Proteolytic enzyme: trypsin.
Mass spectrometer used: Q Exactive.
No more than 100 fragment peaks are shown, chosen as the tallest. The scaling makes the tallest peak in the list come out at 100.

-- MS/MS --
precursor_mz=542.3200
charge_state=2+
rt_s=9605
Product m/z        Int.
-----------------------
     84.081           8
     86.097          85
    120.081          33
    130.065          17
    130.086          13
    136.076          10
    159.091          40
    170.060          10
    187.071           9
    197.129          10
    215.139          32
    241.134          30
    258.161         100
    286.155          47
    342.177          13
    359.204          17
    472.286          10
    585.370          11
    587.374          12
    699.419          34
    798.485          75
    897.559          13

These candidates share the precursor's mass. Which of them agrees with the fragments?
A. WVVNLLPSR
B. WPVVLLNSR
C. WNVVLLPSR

A = WVVNLLPSR. Matches among the b and y ions: 7 for A, 1 for B and 4 for C.

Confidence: 99%
Marked peaks: 86.10 Imm-L/I; 159.09 Imm-W; 258.16 a2+; 286.16 b2+; 342.18 y3-NH3+; 359.20 y3+; 472.29 y4+; 585.37 y5+; 699.42 y6+; 798.49 y7+; 897.56 y8+